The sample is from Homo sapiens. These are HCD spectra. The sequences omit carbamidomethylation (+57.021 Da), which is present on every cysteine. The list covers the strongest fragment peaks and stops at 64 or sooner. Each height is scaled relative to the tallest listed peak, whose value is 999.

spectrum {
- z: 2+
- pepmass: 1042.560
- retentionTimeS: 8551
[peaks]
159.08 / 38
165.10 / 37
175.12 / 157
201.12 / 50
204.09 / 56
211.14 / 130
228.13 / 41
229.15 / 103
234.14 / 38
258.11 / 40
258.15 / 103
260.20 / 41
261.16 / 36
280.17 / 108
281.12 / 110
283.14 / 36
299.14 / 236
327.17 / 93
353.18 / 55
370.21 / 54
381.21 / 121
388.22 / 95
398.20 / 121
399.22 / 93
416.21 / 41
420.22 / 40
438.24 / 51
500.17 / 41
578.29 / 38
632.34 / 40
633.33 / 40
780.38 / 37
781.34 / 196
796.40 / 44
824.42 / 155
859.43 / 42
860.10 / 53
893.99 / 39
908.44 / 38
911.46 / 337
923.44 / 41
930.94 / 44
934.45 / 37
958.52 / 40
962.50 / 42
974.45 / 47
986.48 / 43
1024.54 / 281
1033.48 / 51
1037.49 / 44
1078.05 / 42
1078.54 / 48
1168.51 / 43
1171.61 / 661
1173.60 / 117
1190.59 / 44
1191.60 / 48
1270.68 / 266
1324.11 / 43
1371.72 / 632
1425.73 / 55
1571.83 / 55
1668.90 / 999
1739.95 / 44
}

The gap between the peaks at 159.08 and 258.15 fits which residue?
The interval measures 99.07 and matches valine (V), residue mass 99.07.

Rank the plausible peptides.
1) TGVSAPTVTVFISSSLNTFR	0.99

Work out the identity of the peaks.
159.08 b2 | 175.12 y1 | 201.12 int(TV) | 228.13 int(LN) | 258.15 b3 | 261.16 int(FI) | 327.17 b4-H2O | 388.22 a5 | 398.20 b5-H2O | 416.21 b5 | 824.42 y7 | 911.46 y8 | 1024.54 y9 | 1171.61 y10 | 1270.68 y11 | 1371.72 y12 | 1571.83 y14 | 1668.90 y15